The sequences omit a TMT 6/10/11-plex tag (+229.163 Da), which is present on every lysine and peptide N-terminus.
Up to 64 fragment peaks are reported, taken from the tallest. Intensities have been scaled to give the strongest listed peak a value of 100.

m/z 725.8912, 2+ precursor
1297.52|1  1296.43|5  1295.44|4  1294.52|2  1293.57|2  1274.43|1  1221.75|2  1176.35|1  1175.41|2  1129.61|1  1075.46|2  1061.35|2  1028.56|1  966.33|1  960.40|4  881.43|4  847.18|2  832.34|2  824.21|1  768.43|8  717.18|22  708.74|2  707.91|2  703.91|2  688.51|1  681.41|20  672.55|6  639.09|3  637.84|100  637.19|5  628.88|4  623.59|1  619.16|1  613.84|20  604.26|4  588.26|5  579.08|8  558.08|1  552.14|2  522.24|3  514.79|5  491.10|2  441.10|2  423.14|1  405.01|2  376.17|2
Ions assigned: 847.18 [y8] | 604.26 [b3 +NFI] | 832.34 [b5 +LD] | 1061.35 [b7 +QT] | 1175.41 [b8 +N] | 1176.35 [b8 iso1]
Assignment: NFILDQTNVSA, probability 0.90
PTMs: only the fixed ones | Elemental formula: C61[13C]4H104N15[15N]O21 | Precursor error: +0.8 ppm | Intensity explained: 5% | From protein: Heterogeneous nuclear ribonucleoprotein U (HNRNPU, Q00839) | Taxon: Homo sapiens | Peptide ends: one end was not made by the enzyme | Order not shown by the fragments: N1-I3, L4-D5, Q6-T7, V9-A11

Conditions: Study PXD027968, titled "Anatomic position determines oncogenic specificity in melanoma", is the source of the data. The origin of the sample is Homo sapiens. Conditions of this sample: strain: WM3918; material: melanoma cells; genotype: CRKL overexpression; extract: anti-V5 immunoprecipitation; multiplexed groups: V5-tagged CRKL bait (6 replicates) and untagged CRKL control (5 replicates). Digested with trypsin. Fragment spectra were generated by CID and measured on Orbitrap Fusion Lumos. Expect fragment mass errors of up to 0.5 m/z.